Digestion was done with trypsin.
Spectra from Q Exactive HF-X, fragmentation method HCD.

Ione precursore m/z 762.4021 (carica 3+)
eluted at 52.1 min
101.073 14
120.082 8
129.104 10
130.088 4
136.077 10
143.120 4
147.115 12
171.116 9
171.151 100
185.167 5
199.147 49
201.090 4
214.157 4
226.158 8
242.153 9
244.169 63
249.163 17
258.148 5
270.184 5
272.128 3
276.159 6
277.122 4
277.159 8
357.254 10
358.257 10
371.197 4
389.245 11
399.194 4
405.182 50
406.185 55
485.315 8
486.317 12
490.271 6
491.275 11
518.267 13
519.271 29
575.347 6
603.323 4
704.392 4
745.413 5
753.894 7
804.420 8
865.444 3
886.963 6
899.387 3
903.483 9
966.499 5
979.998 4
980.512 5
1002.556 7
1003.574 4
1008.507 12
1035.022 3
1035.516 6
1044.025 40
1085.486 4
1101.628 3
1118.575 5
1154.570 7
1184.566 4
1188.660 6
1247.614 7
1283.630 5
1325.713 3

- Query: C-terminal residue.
  K = lysine.

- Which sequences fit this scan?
  VVAGGEWFNHSVVVNDSVLEK
Reliability: near certain

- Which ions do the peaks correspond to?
  a2	171.15
b2	199.15
y19^2+	1044.03
y18^2+	1008.51
y1	147.12
y3	389.25
y1-18	129.10
y8	903.48
int(VA)	171.12
y7	804.42
immonium F	120.08
y9	1002.56
y5	575.35
y19-17^2+	1035.52
y15^2+	886.96
y2	276.16
y11	1188.66
b3	270.18
y2-18	258.15
b12	1283.63
b11	1184.57
int(VA-28)	143.12
y1-17	130.09
y17^2+	980.00
y19-18^2+	1035.02
y10	1101.63
y12	1325.71